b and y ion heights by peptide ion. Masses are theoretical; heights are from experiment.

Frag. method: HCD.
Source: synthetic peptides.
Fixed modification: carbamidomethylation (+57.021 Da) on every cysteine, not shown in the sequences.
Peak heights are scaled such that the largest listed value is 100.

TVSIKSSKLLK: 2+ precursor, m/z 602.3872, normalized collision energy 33
147.11 | 58 = y(1)+ / 201.12 | 90 = b(2)+ /
260.20 | 35 = y(2)+ / 288.16 | 39 = b(3)+ /
373.28 | 9 = y(3)+ / 402.27 | 14 = y(7)++ /
416.25 | 9 = b(8)++ / 458.81 | 13 = y(8)++ /
502.33 | 61 = y(9)++ / 529.33 | 16 = b(5)+ /
551.86 | 9 = y(10)++ / 588.41 | 12 = y(5)+ /
616.37 | 6 = b(6)+ / 675.44 | 56 = y(6)+ /
803.53 | 75 = y(7)+ / 831.49 | 9 = b(8)+ /
916.62 | 19 = y(8)+ / 944.58 | 14 = b(9)+ /
1003.65 | 100 = y(9)+ / 1057.66 | 14 = b(10)+

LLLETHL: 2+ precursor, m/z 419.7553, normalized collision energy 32
227.18 | 46 = b(2)+ / 269.16 | 94 = y(2)+ /
370.21 | 59 = y(3)+ / 499.25 | 35 = y(4)+ /
612.34 | 100 = y(5)+ / 707.41 | 7 = b(6)+ /
725.42 | 28 = y(6)+

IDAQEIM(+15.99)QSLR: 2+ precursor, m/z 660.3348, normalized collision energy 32
175.12 | 22 = y(1)+ / 229.12 | 100 = b(2)+ /
288.20 | 13 = y(2)+ / 300.16 | 25 = b(3)+ /
325.67 | 4 = y(5)++ / 375.24 | 29 = y(3)+ /
382.21 | 5 = y(6)++ / 428.21 | 10 = b(4)+ /
503.29 | 38 = y(4)+ / 510.76 | 5 = y(8)++ /
546.28 | 4 = y(9)++ / 557.26 | 16 = b(5)+ /
650.33 | 69 = y(5)+ / 670.34 | 2 = b(6)+ /
763.41 | 62 = y(6)+ / 892.46 | 82 = y(7)+ /
1020.51 | 22 = y(8)+ / 1091.55 | 22 = y(9)+ /
1206.58 | 23 = y(10)+

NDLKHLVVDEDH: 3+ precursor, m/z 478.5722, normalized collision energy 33
156.08 | 100 = y(1)+ / 230.08 | 6 = b(2)+ /
271.10 | 12 = y(2)+ / 361.20 | 2 = b(6)++ /
400.15 | 5 = y(3)+ / 482.23 | 7 = y(8)++ /
515.17 | 14 = y(4)+ / 602.82 | 7 = y(10)++ /
608.32 | 6 = b(5)+ / 614.24 | 21 = y(5)+ /
660.33 | 5 = y(11)++ / 713.31 | 10 = y(6)+ /
721.40 | 5 = b(6)+ / 826.39 | 5 = y(7)+

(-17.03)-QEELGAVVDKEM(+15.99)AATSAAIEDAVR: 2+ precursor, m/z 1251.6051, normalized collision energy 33
175.12 | 26 = y(1)+ / 241.08 | 4 = b(2)+ /
274.19 | 3 = y(2)+ / 345.22 | 40 = y(3)+ /
370.12 | 18 = b(3)+ / 460.25 | 19 = y(4)+ /
483.21 | 27 = b(4)+ / 540.23 | 100 = b(5)+ /
589.29 | 17 = y(5)+ / 611.27 | 76 = b(6)+ /
702.38 | 10 = y(6)+ / 710.34 | 21 = b(7)+ /
773.42 | 16 = y(7)+ / 786.37 | 5 = b(15)++ /
789.89 | 21 = y(15)++ / 809.40 | 6 = b(8)+ /
844.45 | 12 = y(8)+ / 847.41 | 9 = y(16)++ /
896.94 | 10 = y(17)++ / 931.48 | 22 = y(9)+ /
946.48 | 5 = y(18)++ / 1010.50 | 9 = y(20)++ /
1032.53 | 24 = y(10)+ / 1103.57 | 30 = y(11)+ /
1115.02 | 6 = b(22)++ / 1174.61 | 23 = y(12)+ /
1181.57 | 11 = b(11)+ / 1321.64 | 12 = y(13)+ /
1450.68 | 13 = y(14)+ / 1578.78 | 8 = y(15)+ /
1693.81 | 14 = y(16)+ / 1792.87 | 6 = y(17)+

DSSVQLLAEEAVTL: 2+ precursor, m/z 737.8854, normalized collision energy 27
132.10 | 17 = y(1)+ / 203.07 | 3 = b(2)+ /
233.15 | 100 = y(2)+ / 290.10 | 5 = b(3)+ /
332.22 | 3 = y(3)+ / 389.17 | 7 = b(4)+ /
517.23 | 8 = b(5)+ / 532.30 | 3 = y(5)+ /
630.31 | 20 = b(6)+ / 661.34 | 3 = y(6)+ /
732.38 | 8 = y(7)+ / 743.39 | 18 = b(7)+ /
814.43 | 12 = b(8)+ / 845.46 | 3 = y(8)+ /
943.47 | 5 = b(9)+ / 958.55 | 3 = y(9)+ /
1072.52 | 13 = b(10)+ / 1143.55 | 18 = b(11)+ /
1242.62 | 5 = b(12)+

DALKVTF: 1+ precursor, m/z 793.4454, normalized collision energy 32
187.07 | 27 = b(2)+ / 267.13 | 7 = y(2)+ /
300.16 | 47 = b(3)+ / 428.25 | 28 = b(4)+ /
494.30 | 23 = y(4)+ / 527.32 | 100 = b(5)+ /
607.38 | 4 = y(5)+ / 628.37 | 24 = b(6)+ /
678.42 | 2 = y(6)+

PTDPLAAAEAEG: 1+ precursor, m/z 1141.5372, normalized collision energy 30
314.13 | 100 = b(3)+ / 411.19 | 21 = b(4)+ /
524.27 | 47 = b(5)+ / 595.31 | 69 = b(6)+ /
666.35 | 85 = b(7)+ / 737.38 | 63 = b(8)+ /
828.41 | 11 = y(9)+ / 866.43 | 40 = b(9)+ /
937.46 | 21 = b(10)+ / 1066.51 | 12 = b(11)+

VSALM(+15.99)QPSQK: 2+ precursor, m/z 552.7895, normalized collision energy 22
147.11 | 17 = y(1)+ / 187.11 | 32 = b(2)+ /
258.14 | 25 = b(3)+ / 275.17 | 4 = y(2)+ /
362.20 | 6 = y(3)+ / 367.68 | 7 = y(6)++ /
371.23 | 19 = b(4)+ / 424.22 | 22 = y(7)++ /
459.26 | 71 = y(4)+ / 459.74 | 100 = y(8)++ /
503.26 | 76 = y(9)++ / 518.26 | 18 = b(5)+ /
587.31 | 34 = y(5)+ / 646.32 | 29 = b(6)+ /
734.35 | 66 = y(6)+ / 743.38 | 2 = b(7)+ /
830.41 | 3 = b(8)+ / 847.43 | 38 = y(7)+ /
918.47 | 47 = y(8)+ / 958.47 | 11 = b(9)+ /
1005.50 | 23 = y(9)+

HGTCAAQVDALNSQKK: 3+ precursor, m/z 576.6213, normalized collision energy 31
147.11 | 6 = y(1)+ / 195.09 | 10 = b(2)+ /
228.59 | 2 = b(4)++ / 264.11 | 17 = b(5)++ /
275.21 | 8 = y(2)+ / 299.62 | 55 = b(6)++ /
302.67 | 2 = y(5)++ / 359.22 | 6 = y(6)++ /
363.65 | 19 = b(7)++ / 394.73 | 16 = y(7)++ /
403.27 | 5 = y(3)+ / 413.19 | 13 = b(8)++ /
452.25 | 12 = y(8)++ / 456.17 | 17 = b(4)+ /
470.70 | 8 = b(9)++ / 490.30 | 17 = y(4)+ /
501.78 | 10 = y(9)++ / 506.22 | 2 = b(10)++ /
527.20 | 81 = b(5)+ / 565.81 | 5 = y(10)++ /
598.24 | 84 = b(6)+ / 604.34 | 36 = y(5)+ /
716.86 | 2 = y(13)++ / 717.43 | 32 = y(6)+ /
726.30 | 92 = b(7)+ / 767.39 | 5 = y(14)++ /
788.46 | 34 = y(7)+ / 795.90 | 12 = y(15)++ /
825.37 | 8 = b(8)+ / 903.49 | 100 = y(8)+ /
940.39 | 16 = b(9)+ / 1002.56 | 43 = y(9)+ /
1011.43 | 18 = b(10)+ / 1130.62 | 6 = y(10)+ /
1201.65 | 2 = y(11)+

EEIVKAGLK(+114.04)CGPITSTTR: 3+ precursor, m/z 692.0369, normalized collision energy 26
175.12 | 10 = y(1)+ / 259.09 | 55 = b(2)+ /
372.18 | 36 = b(3)+ / 388.22 | 28 = y(7)++ /
464.25 | 36 = y(4)+ / 471.24 | 14 = b(4)+ /
496.75 | 23 = y(9)++ / 565.29 | 50 = y(5)+ /
617.81 | 24 = y(10)++ / 670.38 | 16 = b(6)+ /
702.87 | 20 = y(12)++ / 738.39 | 35 = y(13)++ /
775.43 | 67 = y(7)+ / 802.43 | 89 = y(14)++ /
832.45 | 84 = y(8)+ / 851.97 | 100 = y(15)++ /
908.51 | 60 = y(16)++ / 992.48 | 67 = y(9)+

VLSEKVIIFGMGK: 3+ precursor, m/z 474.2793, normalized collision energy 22
204.13 | 2 = y(2)+ / 213.16 | 18 = b(2)+ /
270.14 | 4 = y(5)++ / 326.68 | 3 = y(6)++ /
335.17 | 1 = y(3)+ / 385.24 | 2 = b(7)++ /
392.20 | 9 = y(4)+ / 441.79 | 2 = b(8)++ /
496.80 | 5 = y(9)++ / 539.26 | 20 = y(5)+ /
557.33 | 3 = b(5)+ / 561.32 | 2 = y(10)++ /
604.84 | 100 = y(11)++ / 652.35 | 12 = y(6)+ /
656.40 | 7 = b(6)+ / 661.38 | 27 = y(12)++ /
765.43 | 5 = y(7)+ / 769.48 | 12 = b(7)+ /
864.50 | 4 = y(8)+ / 882.57 | 4 = b(8)+

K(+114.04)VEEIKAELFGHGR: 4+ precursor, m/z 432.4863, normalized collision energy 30
175.12 | 5 = y(1)+ / 185.10 | 30 = y(3)++ /
213.61 | 18 = y(4)++ / 232.14 | 28 = y(2)+ /
287.15 | 22 = y(5)++ / 296.16 | 1 = y(8)+++ /
338.85 | 16 = y(9)+++ / 342.21 | 4 = b(2)+ /
343.69 | 18 = y(6)++ / 369.20 | 27 = y(3)+ /
376.55 | 48 = y(10)+++ / 408.21 | 10 = y(7)++ /
419.56 | 4 = y(11)+++ / 426.22 | 100 = y(4)+ /
443.73 | 53 = y(8)++ / 456.76 | 1 = b(7)++ /
462.58 | 30 = y(12)+++ / 471.26 | 7 = b(3)+ /
495.60 | 28 = y(13)+++ / 499.27 | 8 = b(12)+++ /
507.78 | 49 = y(9)++ / 521.28 | 7 = b(8)++ /
564.32 | 17 = y(10)++ / 573.29 | 57 = y(5)+ /
577.82 | 3 = b(9)++ / 600.30 | 6 = b(4)+ /
628.84 | 15 = y(11)++ / 651.36 | 2 = b(10)++ /
686.37 | 22 = y(6)+ / 693.36 | 34 = y(12)++ /
713.38 | 6 = b(5)+ / 742.90 | 18 = y(13)++ /
815.42 | 12 = y(7)+ / 841.48 | 1 = b(6)+ /
886.45 | 19 = y(8)+ / 912.51 | 2 = b(7)+ /
1014.55 | 3 = y(9)+ / 1041.56 | 1 = b(8)+